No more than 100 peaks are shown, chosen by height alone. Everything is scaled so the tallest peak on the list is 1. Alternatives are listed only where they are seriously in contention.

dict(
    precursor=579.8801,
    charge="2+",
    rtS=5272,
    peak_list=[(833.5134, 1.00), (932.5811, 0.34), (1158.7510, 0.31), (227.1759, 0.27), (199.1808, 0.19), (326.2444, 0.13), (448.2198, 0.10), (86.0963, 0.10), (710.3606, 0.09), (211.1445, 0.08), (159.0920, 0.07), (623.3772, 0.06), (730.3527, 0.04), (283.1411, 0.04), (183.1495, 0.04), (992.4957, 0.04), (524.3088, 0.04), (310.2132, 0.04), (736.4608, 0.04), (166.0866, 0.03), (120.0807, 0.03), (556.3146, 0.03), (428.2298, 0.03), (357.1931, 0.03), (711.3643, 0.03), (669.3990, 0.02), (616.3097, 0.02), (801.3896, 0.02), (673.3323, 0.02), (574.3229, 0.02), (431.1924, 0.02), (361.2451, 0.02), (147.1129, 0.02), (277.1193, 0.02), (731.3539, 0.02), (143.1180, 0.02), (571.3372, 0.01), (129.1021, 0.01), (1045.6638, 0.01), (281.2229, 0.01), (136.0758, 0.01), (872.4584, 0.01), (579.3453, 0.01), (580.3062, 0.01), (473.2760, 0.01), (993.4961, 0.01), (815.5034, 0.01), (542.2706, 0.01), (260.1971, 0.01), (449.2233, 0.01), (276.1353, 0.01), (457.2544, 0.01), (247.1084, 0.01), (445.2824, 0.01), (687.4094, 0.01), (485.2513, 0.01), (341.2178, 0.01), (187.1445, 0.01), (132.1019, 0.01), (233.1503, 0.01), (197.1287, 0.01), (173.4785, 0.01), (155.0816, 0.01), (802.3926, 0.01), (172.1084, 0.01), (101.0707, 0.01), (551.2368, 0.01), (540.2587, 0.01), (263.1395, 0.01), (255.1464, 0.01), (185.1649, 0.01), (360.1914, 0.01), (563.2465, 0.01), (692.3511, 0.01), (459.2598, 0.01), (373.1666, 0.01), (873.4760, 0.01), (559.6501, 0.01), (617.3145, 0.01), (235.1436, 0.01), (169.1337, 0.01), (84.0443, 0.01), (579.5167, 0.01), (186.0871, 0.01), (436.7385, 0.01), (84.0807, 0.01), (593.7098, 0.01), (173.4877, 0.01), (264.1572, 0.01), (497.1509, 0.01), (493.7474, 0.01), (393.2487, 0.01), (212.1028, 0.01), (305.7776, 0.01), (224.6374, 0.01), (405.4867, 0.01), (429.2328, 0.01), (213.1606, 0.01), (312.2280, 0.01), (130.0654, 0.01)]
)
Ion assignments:
* 147.1129 = y1
* 260.1971 = y2
* 361.2451 = y3
* 524.3088 = y4
* 623.3772 = y5
* 736.4608 = y6
* 833.5134 = y7
* 932.5811 = y8
* 1045.6638 = y9
* 227.1759 = b2
* 326.2444 = b3
* 129.1021 = y1-H2O
* 815.5034 = y7-H2O
* 199.1808 = a2
* 1158.7510 = precursor
* 169.1337 = internal VP-CO
* 183.1495 = internal PL-CO
* 185.1649 = internal LV-CO
* 197.1287 = internal VP
* 211.1445 = internal PL
* 213.1606 = internal LV
* 235.1436 = internal VY-CO
* 263.1395 = internal VY
* 310.2132 = internal LVP
* 473.2760 = internal PLVY
* 574.3229 = internal PLVYT
* 687.4094 = internal PLVYTI
* 84.0807 = immonium K-NH3
* 86.0963 = immonium L/I
* 136.0758 = immonium Y
Best match: LLVPLVYTIK - near certain
Calculated monoisotopic mass: 1157.7424 Da | Share of listed intensity explained: 71% | Bonds covered: 9 of 9 | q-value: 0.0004 | Source protein: Cytochrome c1, heme protein, mitochondrial (CYC1, P08574) | Taxon: Homo sapiens | Order not shown by the fragments: none
Apparently also in the isolation window: GLWAGGPAPGQF, 2+, precursor 579.29. Ions: y1 166.0866, b3 357.1931, b4 428.2298, y4 448.2198, b5 485.2513, b6 542.2706, y6 616.3097, y7 673.3323, b8 710.3606, y8 730.3527, y9 801.3896, b11 992.4957

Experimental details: Taxon: Homo sapiens. Recorded for this sample: run type: fraction series; strain: SK-N-MC expressing HLA-A*02:01; material: cells; health: Ewing sarcoma; treatment: untreated; extract: HLA class I peptides (bb7.2 immunoprecipitation); fraction: 6. Protease: none. Data acquired on Orbitrap Fusion.